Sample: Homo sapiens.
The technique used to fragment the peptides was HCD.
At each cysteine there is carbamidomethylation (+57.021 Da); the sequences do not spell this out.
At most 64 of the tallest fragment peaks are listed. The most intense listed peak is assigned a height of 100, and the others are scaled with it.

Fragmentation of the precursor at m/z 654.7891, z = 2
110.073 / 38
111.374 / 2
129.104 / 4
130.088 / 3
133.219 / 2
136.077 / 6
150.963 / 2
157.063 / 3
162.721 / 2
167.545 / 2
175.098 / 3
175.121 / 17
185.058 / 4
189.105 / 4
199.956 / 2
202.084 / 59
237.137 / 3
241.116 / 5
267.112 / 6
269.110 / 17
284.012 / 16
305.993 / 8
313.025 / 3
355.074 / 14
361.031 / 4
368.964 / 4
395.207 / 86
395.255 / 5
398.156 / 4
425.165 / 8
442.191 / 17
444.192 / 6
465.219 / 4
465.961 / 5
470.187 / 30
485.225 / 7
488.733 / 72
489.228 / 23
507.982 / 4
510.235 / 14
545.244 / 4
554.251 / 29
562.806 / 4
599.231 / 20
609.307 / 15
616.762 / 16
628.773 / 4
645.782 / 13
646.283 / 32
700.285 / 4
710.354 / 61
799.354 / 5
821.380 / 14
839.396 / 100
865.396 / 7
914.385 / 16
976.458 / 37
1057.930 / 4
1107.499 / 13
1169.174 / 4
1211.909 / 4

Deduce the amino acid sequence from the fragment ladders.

A neutral mass of 1307.564 Da follows from the precursor at m/z 654.7891 with charge 2+.

The y-ion series, read from the C-terminus, with a start of 19.018 (water plus a proton):
y1 175.121: +156.103 = R
y3 395.207: +220.086 = a gap that fits G + Y (order open)
y4 510.235: +115.028 = D
y5 609.307: +99.072 = V
y6 710.354: +101.047 = T
y7 839.396: +129.042 = E
y8 976.458: +137.062 = H
y9 1107.499: +131.041 = M
MH+ minus the last y ion: 201.07 = a gap that fits N + S (order open)

b series, read from the N-terminus, starting from a proton (1.007):
b2 202.084: +201.077 = a gap that fits N + S (order open)
b4 470.187: +268.103 = a gap that fits H + M (order open)
b5 599.231: +129.044 = E
b6 700.285: +101.054 = T
b7 799.354: +99.069 = V
b8 914.385: +115.031 = D
Gap from the last b ion to MH+ - H2O: 376.18 = a gap, left open

Putting the steps together: {201.077}MHETVD{220.086}R. This is not a full sequence.

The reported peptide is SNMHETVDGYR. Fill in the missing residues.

SN accounts for the 201.077 gap (calc. 201.075).
GY accounts for the 220.086 gap (calc. 220.085).
Peptide mass: 1307.556 Da (calculated).

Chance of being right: 99%
Peak annotations:
ion	m/z
y1 +R	175.121
y3 +GY	395.207
y4 +D	510.235
y5 +V	609.307
y6 +T	710.354
y7 +E	839.396
y8 +H	976.458
y8 2+	488.733
y9 +M	1107.499
y9 2+	554.251
b2 +SN	202.084
b4 +MH	470.187
b5 +E	599.231
b6 +T	700.285
b7 +V	799.354
b8 +D	914.385
y7-H2O	821.380
y9-H2O 2+	545.244
b2-NH3	185.058
a4	442.191
parent-H2O 2+	645.782
parent-NH3 2+	646.283
internal MH-CO	241.116
internal HE	267.112
internal MH	269.110
internal MHE	398.156
immonium H	110.073
immonium Y	136.077